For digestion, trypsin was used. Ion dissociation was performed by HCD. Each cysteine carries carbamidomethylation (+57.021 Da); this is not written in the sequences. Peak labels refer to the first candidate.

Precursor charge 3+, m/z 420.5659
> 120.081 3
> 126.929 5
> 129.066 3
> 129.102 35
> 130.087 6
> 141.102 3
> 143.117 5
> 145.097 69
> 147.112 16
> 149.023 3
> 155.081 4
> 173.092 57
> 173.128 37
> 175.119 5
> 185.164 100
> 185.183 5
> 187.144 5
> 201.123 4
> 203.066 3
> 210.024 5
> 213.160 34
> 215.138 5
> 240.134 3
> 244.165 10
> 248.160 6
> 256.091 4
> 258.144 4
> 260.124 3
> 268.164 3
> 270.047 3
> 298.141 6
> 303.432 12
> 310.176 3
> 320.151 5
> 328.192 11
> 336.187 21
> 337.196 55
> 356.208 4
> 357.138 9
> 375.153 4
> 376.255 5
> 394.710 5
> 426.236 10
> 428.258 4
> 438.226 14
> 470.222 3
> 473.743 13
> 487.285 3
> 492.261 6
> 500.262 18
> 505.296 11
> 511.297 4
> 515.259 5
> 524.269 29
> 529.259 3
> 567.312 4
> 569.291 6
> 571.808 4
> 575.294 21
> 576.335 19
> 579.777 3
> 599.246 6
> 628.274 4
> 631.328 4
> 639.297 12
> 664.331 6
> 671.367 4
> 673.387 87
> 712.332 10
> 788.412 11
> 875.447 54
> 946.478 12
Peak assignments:
147.112  y1
248.160  y2
376.255  y3
505.296  y4
576.335  y5
673.387  y6
337.196  y6(2+)
788.412  y7
394.710  y7(2+)
875.447  y8
438.226  y8(2+)
946.478  y9
473.743  y9(2+)
524.269  y10(2+)
213.160  b2
129.102  y1-18
130.087  y1-17
487.285  y4-18
328.192  y6-18(2+)
515.259  y10-18(2+)
571.808  y11-18(2+)
569.291  b6-18
185.164  a2
145.097  int(TA-28)
155.081  int(TA-18)
173.092  int(TA)
187.144  int(LT-28)
203.066  int(SD)
215.138  int(LT)
240.134  int(EK-18)
258.144  int(EK)
260.124  int(TAS)
298.141  int(PAE)
375.153  int(TASD)
426.236  int(PAEK)
Leading candidate: VLTASDPAEKTK - secure
Theoretical neutral mass: 1258.6769 Da
Precursor error: -0.8 ppm
Intensity explained: 73%
Bond coverage: 10 of 11
Order not shown by the fragments: V1-L2